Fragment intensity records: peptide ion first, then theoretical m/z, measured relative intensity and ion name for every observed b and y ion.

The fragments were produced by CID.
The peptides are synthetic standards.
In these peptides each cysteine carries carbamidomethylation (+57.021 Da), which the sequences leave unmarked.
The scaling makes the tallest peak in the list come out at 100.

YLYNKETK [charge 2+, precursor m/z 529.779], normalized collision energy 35
248.160 | 34 y2
253.153 | 16 y4(2+)
277.155 | 20 b2
377.203 | 3 y3
391.706 | 19 y6(2+)
406.203 | 6 b6(2+)
440.218 | 4 b3
448.248 | 22 y7(2+)
456.727 | 7 b7(2+)
505.298 | 7 y4
619.341 | 19 y5
682.356 | 7 b5
782.404 | 100 y6
811.398 | 46 b6
895.488 | 5 y7
912.446 | 7 b7

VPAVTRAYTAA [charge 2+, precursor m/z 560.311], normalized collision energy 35
197.128 | 5 b2
262.140 | 5 y3
268.166 | 8 b3
367.234 | 8 b4
425.203 | 10 y4
426.732 | 2 y8(2+)
429.745 | 2 b8(2+)
462.251 | 2 y9(2+)
468.282 | 5 b5
480.269 | 20 b9(2+)
496.240 | 12 y5
510.777 | 100 y10(2+)
515.788 | 67 b10(2+)
624.383 | 5 b6
652.341 | 2 y6
695.420 | 5 b7
753.389 | 20 y7
852.457 | 8 y8
858.483 | 15 b8
923.495 | 20 y9
959.531 | 10 b9
1020.547 | 2 y10

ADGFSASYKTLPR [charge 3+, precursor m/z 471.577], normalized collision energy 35
187.071 | 8 b2
272.172 | 5 y2
432.751 | 5 y7(2+)
486.303 | 5 y4
511.785 | 100 y9(2+)
585.319 | 8 y10(2+)
613.830 | 92 y11(2+)
614.398 | 71 y5
671.344 | 11 y12(2+)